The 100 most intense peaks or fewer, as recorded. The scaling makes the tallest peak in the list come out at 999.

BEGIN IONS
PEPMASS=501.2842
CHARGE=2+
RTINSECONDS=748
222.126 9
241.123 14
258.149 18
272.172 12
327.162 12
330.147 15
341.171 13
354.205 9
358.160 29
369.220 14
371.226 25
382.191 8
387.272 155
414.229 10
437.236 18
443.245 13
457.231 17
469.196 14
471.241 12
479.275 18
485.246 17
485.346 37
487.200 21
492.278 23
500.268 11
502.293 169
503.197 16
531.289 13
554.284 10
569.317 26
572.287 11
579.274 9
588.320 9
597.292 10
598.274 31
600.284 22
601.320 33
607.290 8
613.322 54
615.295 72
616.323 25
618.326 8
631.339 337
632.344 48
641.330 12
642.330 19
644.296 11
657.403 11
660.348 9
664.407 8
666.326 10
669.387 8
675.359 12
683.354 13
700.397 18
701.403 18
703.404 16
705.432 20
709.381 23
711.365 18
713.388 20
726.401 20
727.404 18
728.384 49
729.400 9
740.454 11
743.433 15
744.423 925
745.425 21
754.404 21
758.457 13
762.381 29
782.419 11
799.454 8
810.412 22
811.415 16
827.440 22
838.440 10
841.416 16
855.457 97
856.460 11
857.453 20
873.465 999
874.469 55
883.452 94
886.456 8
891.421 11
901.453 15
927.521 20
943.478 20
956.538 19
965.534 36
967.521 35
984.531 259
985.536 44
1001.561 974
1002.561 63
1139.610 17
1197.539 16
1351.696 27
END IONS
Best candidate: KELEDLVR (confidence 99%)
Modifications: none | Chemical formula: C43H76N12O15 | Calculated monoisotopic mass: 1000.5553 Da | Explained intensity: 73% | Bonds covered: 6 of 7 | Protein match: NAD-dependent protein deacetylase sirtuin-2 (Sirt2, Q8VDQ8) | Protein positions: 339-346 | Taxon: Mus musculus | Neutral mass: 1000.554 Da
Marked peaks: b2-NH3 = 241.123 | b2 = 258.149 | b3-NH3 = 354.205 | internal LED = 358.160 | b3 = 371.226 | y3 = 387.272 | b7^2+ = 414.229 | y7^2+ = 437.236 | internal EDLV = 457.231 | internal LEDL = 471.241 | internal ELED = 487.200 | precursor-H2O^2+ = 492.278 | b5-H2O = 597.292 | b5-NH3 = 598.274 | y5-H2O = 613.322 | b5 = 615.295 | y5 = 631.339 | y5 13C = 632.344 | b6-NH3 = 711.365 | y6-H2O = 726.401 | y6-H2O 13C = 727.404 | b6 = 728.384 | y6 = 744.423 | y6 13C = 745.425 | a7 = 799.454 | b7-NH3 = 810.412 | b7-NH3 13C = 811.415 | b7 = 827.440 | y7-H2O = 855.457 | y7-H2O 13C = 856.460 | y7 = 873.465 | y7 13C = 874.469 | precursor = 1001.561 | precursor 13C = 1002.561

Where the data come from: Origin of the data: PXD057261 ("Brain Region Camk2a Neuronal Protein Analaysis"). Sample source (organism): Mus musculus. Experimental condition: extract: BONCAT-labelled protein enrichment (DBCO beads). The protease here was trypsin. Note that the instrument was timsTOF Pro.